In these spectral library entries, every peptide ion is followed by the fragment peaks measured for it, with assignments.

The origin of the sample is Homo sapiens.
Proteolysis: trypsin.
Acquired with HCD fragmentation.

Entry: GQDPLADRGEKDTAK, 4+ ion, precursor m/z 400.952
124.039 / 3
125.071 / 3
126.091 / 4
129.066 / 32
129.102 / 53 "y1-H2O"
130.086 / 20 "y1-NH3"
141.065 / 11
143.118 / 8
147.113 / 33 "y1"
152.034 / 16
155.081 / 10
158.092 / 8 "a2"
159.076 / 4
169.061 / 27 "b2-NH3"
171.077 / 13
175.119 / 17
181.061 / 4
183.149 / 23 "PL-CO internal"
185.092 / 30 "DP-CO internal"
186.087 / 24 "b2"
188.103 / 9
189.087 / 4 "DT-CO internal"
199.072 / 4 "DT-H2O internal"
211.145 / 7 "PL internal"
213.086 / 14 "DP internal"
217.082 / 10 "DT internal"
218.149 / 11 "y2"
227.065 / 12
230.113 / 8
284.087 / 11 "b3-NH3"
303.177 / 4
308.164 / 11
312.118 / 8
319.196 / 15 "y3"
324.119 / 8
326.173 / 10 "DPL internal"
382.445 / 4
392.439 / 21
392.692 / 12
428.229 / 10
430.228 / 7
434.231 / 69
434.280 / 7
446.893 / 9
452.747 / 9 "y8²⁺"
472.571 / 4 "y13³⁺"
491.752 / 4
502.273 / 10
509.588 / 4
510.259 / 10 "y9²⁺"
536.773 / 16 "y10-H2O²⁺"
537.268 / 11 "y10-NH3²⁺"
545.777 / 100 "y10²⁺"
578.295 / 3
593.310 / 8 "y11-H2O²⁺"
600.330 / 3
602.320 / 61 "y11²⁺"
615.322 / 6
650.844 / 8 "y12²⁺"
671.371 / 12
741.385 / 7
772.363 / 9
885.442 / 7
944.436 / 12
How sure: confident, 99%

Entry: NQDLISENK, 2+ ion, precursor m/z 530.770
102.055 / 7 "imm E"
110.072 / 9
115.050 / 14
127.087 / 6
129.102 / 37 "y1-H2O"
130.086 / 9 "y1-NH3"
132.077 / 51
147.113 / 17 "y1"
159.076 / 8
169.061 / 6
175.119 / 10
184.072 / 6
185.127 / 14
198.087 / 6
198.516 / 8
200.103 / 6
201.123 / 11 "IS internal"
209.055 / 17
217.081 / 9 "SE internal"
226.082 / 36 "b2-NH3"
226.118 / 18
229.118 / 12 "DL internal"
242.149 / 7
243.108 / 28 "b2"
244.092 / 6 "QD internal"
244.129 / 16 "y2-NH3"
256.093 / 7
257.160 / 5
261.155 / 48 "y2"
282.072 / 12
285.155 / 8
298.211 / 7
323.098 / 11
324.082 / 23
331.123 / 6 "SEN internal"
341.108 / 15 "b3-NH3"
342.202 / 6 "DLI internal"
358.135 / 30 "b3"
367.160 / 7
372.187 / 13 "y3-H2O"
390.197 / 10 "y3"
397.280 / 7
409.169 / 6
436.181 / 9
460.200 / 6 "y4-NH3"
464.739 / 8 "y8-H2O²⁺"
471.219 / 6 "b4"
477.229 / 100 "y4"
526.320 / 9
590.313 / 44 "y5"
602.811 / 6
627.368 / 12
628.376 / 12
703.397 / 34 "y6"
714.402 / 14
715.403 / 27
757.383 / 12
786.438 / 7
818.423 / 52 "y7"
821.380 / 8
857.391 / 6
862.479 / 6
873.471 / 6
956.466 / 11
How sure: probable, 90%

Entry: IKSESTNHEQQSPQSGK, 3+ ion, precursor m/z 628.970
130.087 / 8 "y1-NH3"
130.106 / 16
147.113 / 20 "y1"
172.867 / 7
175.120 / 16
186.124 / 9 "y2-H2O"
195.077 / 39
197.166 / 7
204.135 / 46 "y2"
208.886 / 7
213.088 / 45
217.082 / 12 "SE internal"
223.216 / 6
224.433 / 6
225.181 / 6
226.121 / 10 "PQ internal"
232.141 / 11
242.188 / 44 "b2"
252.109 / 10 "NH internal"
284.172 / 10
291.167 / 71 "y3"
302.877 / 9
313.152 / 15 "QSP internal"
322.157 / 7
436.891 / 10
437.176 / 11
461.234 / 11
516.279 / 100 "y5"
539.008 / 9
550.265 / 10
567.784 / 12
584.292 / 31
597.174 / 10
603.309 / 40 "y6"
697.378 / 13
712.330 / 13
714.341 / 16 "y13²⁺"
808.845 / 12
822.369 / 41 "y15²⁺"
822.859 / 29
823.876 / 12
842.394 / 31 "y8-NH3"
859.435 / 16 "y8"
939.479 / 41
971.439 / 11 "y9-NH3"
988.466 / 18 "y9"
1105.713 / 12
1110.467 / 12
1128.468 / 11
1354.572 / 12
How sure: confident, 99%

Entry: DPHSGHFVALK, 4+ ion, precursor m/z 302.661
110.072 / 20 "imm H"
120.081 / 100 "imm F"
129.102 / 40 "y1-H2O"
130.087 / 40 "y1-NH3"
147.113 / 54 "y1"
157.134 / 8
158.058 / 5
166.061 / 4
196.096 / 4
211.377 / 10
219.150 / 8
235.119 / 10 "PH internal"
242.186 / 5 "y2-H2O"
244.622 / 18
258.123 / 21
258.620 / 10
260.197 / 37 "y2"
263.611 / 7
263.798 / 6
272.125 / 12
277.610 / 7
282.120 / 4 "HSG internal"
290.125 / 4
293.902 / 5
294.152 / 4
298.615 / 7
315.109 / 4
316.133 / 8 "b6²⁺"
318.181 / 4 "FVA internal"
331.234 / 31 "y3"
332.154 / 8
332.519 / 7 "y9³⁺"
337.147 / 8
351.144 / 30
357.719 / 4 "y6²⁺"
358.867 / 4
359.656 / 4
364.870 / 24 "y10³⁺"
367.691 / 6
368.680 / 4
372.148 / 9
375.670 / 5
377.530 / 11
381.687 / 7
386.230 / 4 "y7²⁺"
386.680 / 23
389.665 / 4 "b7²⁺"
400.677 / 25
409.190 / 4
417.206 / 11
419.178 / 5 "HSGH internal"
429.746 / 10 "y8²⁺"
430.302 / 13 "y4"
436.197 / 13
489.270 / 4 "y9-H2O²⁺"
498.275 / 10 "y9²⁺"
516.232 / 14 "PHSGH internal"
526.216 / 4
554.211 / 27
577.370 / 8 "y5"
596.222 / 8
631.261 / 8 "b6"
701.279 / 8
833.404 / 4
How sure: confident, 99%